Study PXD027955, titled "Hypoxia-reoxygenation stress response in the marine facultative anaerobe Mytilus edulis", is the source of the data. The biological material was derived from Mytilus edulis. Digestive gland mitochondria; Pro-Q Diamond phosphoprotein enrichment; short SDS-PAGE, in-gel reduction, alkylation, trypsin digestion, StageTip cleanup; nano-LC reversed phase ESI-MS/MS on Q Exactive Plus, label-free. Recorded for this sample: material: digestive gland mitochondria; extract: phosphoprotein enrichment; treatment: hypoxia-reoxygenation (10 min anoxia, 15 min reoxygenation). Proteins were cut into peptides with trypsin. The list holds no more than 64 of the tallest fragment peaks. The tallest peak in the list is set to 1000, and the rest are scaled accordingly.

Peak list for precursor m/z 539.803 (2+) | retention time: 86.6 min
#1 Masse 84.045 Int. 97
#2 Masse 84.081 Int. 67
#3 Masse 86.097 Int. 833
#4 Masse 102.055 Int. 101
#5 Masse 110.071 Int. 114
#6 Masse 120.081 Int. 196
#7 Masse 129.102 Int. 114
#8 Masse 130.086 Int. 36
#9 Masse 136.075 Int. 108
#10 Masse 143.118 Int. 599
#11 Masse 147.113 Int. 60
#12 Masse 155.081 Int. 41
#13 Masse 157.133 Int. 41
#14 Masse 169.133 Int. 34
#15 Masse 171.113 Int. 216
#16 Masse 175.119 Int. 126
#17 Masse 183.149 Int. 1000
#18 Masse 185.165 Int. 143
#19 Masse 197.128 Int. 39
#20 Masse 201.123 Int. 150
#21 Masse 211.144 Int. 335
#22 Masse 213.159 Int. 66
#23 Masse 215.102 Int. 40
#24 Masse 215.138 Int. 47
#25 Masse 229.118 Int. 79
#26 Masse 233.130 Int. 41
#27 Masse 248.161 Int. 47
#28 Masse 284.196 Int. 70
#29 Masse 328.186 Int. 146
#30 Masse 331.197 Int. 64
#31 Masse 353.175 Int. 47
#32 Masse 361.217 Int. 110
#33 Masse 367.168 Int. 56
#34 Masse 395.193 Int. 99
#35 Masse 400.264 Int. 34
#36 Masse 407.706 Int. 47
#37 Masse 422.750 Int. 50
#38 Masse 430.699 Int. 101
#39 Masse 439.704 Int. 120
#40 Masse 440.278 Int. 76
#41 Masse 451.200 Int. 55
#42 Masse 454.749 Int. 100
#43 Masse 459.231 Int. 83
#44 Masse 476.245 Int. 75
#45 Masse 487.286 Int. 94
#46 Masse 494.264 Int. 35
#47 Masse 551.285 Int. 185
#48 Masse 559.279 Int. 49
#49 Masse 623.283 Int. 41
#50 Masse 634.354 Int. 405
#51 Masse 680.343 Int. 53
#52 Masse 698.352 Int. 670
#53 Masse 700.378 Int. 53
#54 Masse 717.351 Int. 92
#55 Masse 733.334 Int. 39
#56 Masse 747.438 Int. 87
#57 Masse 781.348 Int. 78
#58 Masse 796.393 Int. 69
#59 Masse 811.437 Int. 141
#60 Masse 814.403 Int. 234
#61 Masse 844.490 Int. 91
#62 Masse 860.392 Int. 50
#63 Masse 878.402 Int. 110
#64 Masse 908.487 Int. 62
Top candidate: GIPIFGVM[Oxidation]TK (firm, 99%)
Modifications: oxidation on M8; Chemical formula: C50H83N11O13S; Monoisotopic mass: 1077.5893 Da; Explained intensity: 50%; Backbone bonds with an ion: 8 of 9; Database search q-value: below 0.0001; Neutral mass: 1077.591 Da; Order not shown by the fragments: G1-I2
Assignments:
86.097	imm(L/I)
698.352	y6
143.118	a2
634.354	y6-CH4SO
171.113	b2
120.081	imm(F)
551.285	y5
811.437	y7
129.102	y1-H2O
454.749	y8²⁺
395.193	y3
487.286	y5-CH4SO
844.490	y8-CH4SO
747.438	y7-CH4SO
84.081	imm(K-NH3)
331.197	y3-CH4SO
908.487	y8
147.113	y1
451.200	internal FGVM[Oxidation]
680.343	y6-H2O
422.750	y8-CH4SO²⁺
248.161	y2
130.086	y1-NH3
494.264	y4
Further peaks fit a co-eluting peptide: AVLVDLEPGTM[Oxidation]DSVR, charge 3, m/z 539.94; its peaks: y1 175.119, b3 284.196, y3 361.217, y4 476.245, y5 623.283, y7 781.348, y8 878.402